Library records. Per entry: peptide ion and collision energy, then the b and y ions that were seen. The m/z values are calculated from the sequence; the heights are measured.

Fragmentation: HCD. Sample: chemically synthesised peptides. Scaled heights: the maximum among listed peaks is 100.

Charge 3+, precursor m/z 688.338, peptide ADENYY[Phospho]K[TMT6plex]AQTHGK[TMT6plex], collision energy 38
[
[187.071, 16] b2,
[285.682, 48] y3++,
[316.114, 8] b3,
[336.206, 18] y4++,
[376.276, 16] y1,
[400.235, 3] y5++,
[430.157, 7] b4,
[433.297, 100] y2,
[435.753, 5] y6++,
[570.356, 47] y3,
[593.220, 5] b5,
[614.382, 17] y7++,
[632.776, 3] b8++,
[671.404, 35] y4,
[735.897, 13] y8++,
[799.462, 7] y5,
[815.859, 3] b11++,
[817.429, 7] y9++,
[870.500, 11] y6,
[874.450, 4] y10++,
[1193.508, 3] b7
]

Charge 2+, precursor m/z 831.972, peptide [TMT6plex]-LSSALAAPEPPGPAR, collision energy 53
[
[175.119, 66] y1,
[246.156, 4] y2,
[343.209, 19] y3,
[343.254, 83] b1,
[400.230, 19] y4,
[430.286, 63] b2,
[497.283, 25] y5,
[517.318, 89] b3,
[588.355, 100] b4,
[594.336, 62] y6,
[701.440, 53] b5,
[772.477, 26] b6,
[820.431, 2] y8,
[843.514, 7] b7,
[891.468, 1] y9,
[962.505, 1] y10
]

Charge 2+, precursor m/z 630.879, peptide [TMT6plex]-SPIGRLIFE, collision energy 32
[
[148.060, 6] y1,
[295.129, 22] y2,
[317.202, 60] b1,
[370.734, 19] b5++,
[427.276, 12] b6++,
[483.819, 18] b7++,
[527.339, 16] b3,
[557.353, 36] b8++,
[584.361, 4] b4,
[734.420, 7] y6,
[944.556, 100] y8,
[966.630, 4] b7
]

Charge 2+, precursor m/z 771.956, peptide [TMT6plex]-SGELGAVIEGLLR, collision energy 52
[
[175.119, 90] y1,
[288.203, 13] y2,
[317.202, 24] b1,
[374.224, 19] b2,
[401.287, 2] y3,
[458.309, 32] y4,
[503.266, 83] b3,
[587.351, 6] y5,
[616.350, 27] b4,
[673.372, 100] b5,
[700.435, 3] y6,
[744.409, 85] b6,
[799.504, 3] y7,
[843.477, 22] b7,
[956.561, 3] b8
]

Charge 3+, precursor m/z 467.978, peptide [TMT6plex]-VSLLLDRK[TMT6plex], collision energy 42
[
[266.692, 58] y2++,
[324.206, 4] y3++,
[329.239, 34] b1,
[376.276, 55] y1,
[380.748, 2] y4++,
[416.271, 75] b2,
[437.290, 3] y5++,
[493.832, 5] y6++,
[513.829, 7] b7++,
[529.355, 100] b3,
[532.377, 7] y2,
[537.348, 20] y7++,
[642.439, 47] b4,
[647.404, 3] y3,
[755.523, 8] b5,
[760.488, 5] y4,
[870.550, 17] b6,
[873.572, 5] y5,
[1073.688, 9] y7
]

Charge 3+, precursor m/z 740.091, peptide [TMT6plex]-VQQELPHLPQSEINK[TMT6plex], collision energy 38
[
[329.239, 9] b1,
[376.276, 18] y1,
[457.297, 12] b2,
[490.319, 35] y2,
[522.798, 13] y7++,
[531.301, 47] b7++,
[579.340, 2] y8++,
[585.356, 15] b3,
[587.843, 5] b8++,
[603.403, 20] y3,
[696.396, 2] y10++,
[700.398, 1] b10++,
[714.398, 78] b4,
[732.445, 9] y4,
[819.477, 28] y5,
[827.482, 100] b5,
[924.535, 4] b6,
[947.536, 6] y6,
[1044.589, 58] y7,
[1061.594, 16] b7,
[1157.673, 4] y8,
[1174.678, 4] b8
]

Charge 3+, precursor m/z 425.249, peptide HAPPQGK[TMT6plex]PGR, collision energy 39
[
[175.119, 8] y1,
[209.103, 68] b2,
[329.193, 10] y3,
[372.240, 6] y5++,
[436.269, 11] y6++,
[484.796, 100] y7++,
[533.322, 82] y8++,
[568.841, 16] y9++,
[743.473, 5] y5,
[871.531, 4] y6,
[968.584, 15] y7
]

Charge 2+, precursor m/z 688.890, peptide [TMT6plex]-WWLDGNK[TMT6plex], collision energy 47
[
[376.276, 34] y1,
[416.250, 100] b1,
[490.319, 10] y2,
[547.340, 50] y3,
[602.329, 22] b2,
[662.367, 15] y4,
[715.413, 5] b3,
[775.451, 8] y5,
[830.440, 11] b4,
[887.461, 1] b5,
[961.530, 5] y6
]

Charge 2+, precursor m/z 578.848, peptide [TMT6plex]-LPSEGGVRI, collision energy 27
[
[343.254, 100] b1,
[407.725, 3] y8++,
[501.314, 25] y5,
[513.301, 26] b8++,
[527.339, 2] b3,
[630.357, 1] y6,
[656.382, 24] b4,
[713.403, 2] b5,
[717.389, 1] y7,
[770.425, 7] b6,
[814.442, 63] y8,
[869.493, 7] b7
]